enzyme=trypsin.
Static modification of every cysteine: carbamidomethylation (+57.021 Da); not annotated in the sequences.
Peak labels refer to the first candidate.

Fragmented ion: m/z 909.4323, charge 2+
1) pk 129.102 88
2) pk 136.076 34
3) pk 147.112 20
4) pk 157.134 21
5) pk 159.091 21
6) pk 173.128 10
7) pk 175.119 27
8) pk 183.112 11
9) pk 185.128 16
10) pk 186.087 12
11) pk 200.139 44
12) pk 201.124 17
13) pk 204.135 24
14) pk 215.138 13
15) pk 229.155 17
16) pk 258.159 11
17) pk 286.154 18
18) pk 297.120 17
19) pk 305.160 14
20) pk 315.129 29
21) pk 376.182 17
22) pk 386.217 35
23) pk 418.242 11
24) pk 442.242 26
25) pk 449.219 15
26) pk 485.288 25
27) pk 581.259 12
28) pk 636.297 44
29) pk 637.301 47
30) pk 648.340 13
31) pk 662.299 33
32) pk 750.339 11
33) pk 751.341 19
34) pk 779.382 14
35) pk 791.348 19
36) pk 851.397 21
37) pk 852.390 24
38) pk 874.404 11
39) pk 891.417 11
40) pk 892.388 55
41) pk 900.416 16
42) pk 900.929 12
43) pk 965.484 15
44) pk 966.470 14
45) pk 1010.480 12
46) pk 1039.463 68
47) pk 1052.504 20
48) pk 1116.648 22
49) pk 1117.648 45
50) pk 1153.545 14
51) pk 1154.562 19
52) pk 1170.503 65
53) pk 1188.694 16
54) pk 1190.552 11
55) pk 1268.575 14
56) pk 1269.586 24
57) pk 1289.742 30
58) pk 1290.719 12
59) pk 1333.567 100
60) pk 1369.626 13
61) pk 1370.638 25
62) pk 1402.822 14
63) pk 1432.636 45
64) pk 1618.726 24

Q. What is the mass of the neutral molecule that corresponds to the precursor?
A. 1816.850 Da; that is (m/z − 1.00728) times 2.

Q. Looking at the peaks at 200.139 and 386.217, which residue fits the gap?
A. Measured gap 186.078 versus residue mass 186.079: a match to tryptophan (W).

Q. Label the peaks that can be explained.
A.
imm(Y) 136.076
imm(W) 159.091
y1 175.119
b2-NH3 183.112
NA internal 186.087
b2 200.139
WV-CO internal 258.159
WV internal 286.154
b3 386.217
WVY internal 449.219
b4 485.288
b5 648.340
y6 662.299
b6 779.382
y7 791.348
y8 892.388
prec-H2O²⁺ 900.416
b8-NH3 1010.480
y9 1039.463
y10 1170.503
y11 1333.567
y12 1432.636
y13 1618.726

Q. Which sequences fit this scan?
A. AKWVYMFTEGNANMR
Certainty: 0.90

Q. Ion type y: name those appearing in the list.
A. y1, y6, y7, y8, y9, y10, y11, y12 and y13.

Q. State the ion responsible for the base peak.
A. m/z 1333.567: y11, the last 11 residues (YMFTEGNANMR), charge 1+.

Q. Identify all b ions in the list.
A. b2, b3, b4, b5 and b6.